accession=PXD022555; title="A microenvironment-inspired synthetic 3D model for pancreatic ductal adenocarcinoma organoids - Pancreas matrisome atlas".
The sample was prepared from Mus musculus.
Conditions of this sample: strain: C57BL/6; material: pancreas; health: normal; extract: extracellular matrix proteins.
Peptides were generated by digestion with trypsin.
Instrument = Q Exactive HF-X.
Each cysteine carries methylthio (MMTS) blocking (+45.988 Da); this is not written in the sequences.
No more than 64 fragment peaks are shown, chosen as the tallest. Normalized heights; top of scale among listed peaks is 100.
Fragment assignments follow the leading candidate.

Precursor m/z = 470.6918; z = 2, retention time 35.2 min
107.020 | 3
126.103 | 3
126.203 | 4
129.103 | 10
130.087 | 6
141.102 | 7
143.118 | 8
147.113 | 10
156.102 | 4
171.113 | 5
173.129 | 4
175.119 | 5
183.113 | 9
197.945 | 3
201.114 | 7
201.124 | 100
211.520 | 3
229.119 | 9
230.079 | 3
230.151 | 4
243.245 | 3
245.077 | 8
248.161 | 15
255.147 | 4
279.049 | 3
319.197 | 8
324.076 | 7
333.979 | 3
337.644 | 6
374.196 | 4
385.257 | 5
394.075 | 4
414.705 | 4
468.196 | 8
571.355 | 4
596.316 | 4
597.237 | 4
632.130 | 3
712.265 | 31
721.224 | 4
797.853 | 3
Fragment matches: 201.124 -> a2, 712.265 -> y6, 248.161 -> y2, 147.113 -> y1, 129.103 -> y1-H2O, 229.119 -> b2, 245.077 -> int. DE, 319.197 -> y3, 468.196 -> y4, 130.087 -> y1-NH3, 394.075 -> int. DEC, 597.237 -> y5, 230.151 -> y2-H2O, 279.049 -> int. EC
ID: DLDECATK
ID confidence: high, 99%
Modifications: only the fixed ones; Formula: C36H61N9O16S2; Calculated monoisotopic mass: 939.3678 Da; Cleavages seen: 6 of 7; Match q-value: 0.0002; Protein: Fibrillin-1 (Fbn1, Q61554); Position in protein: 2487-2494; Species: Mus musculus; Measured neutral mass: 939.369 Da; Residues whose order the peaks leave open: D1-L2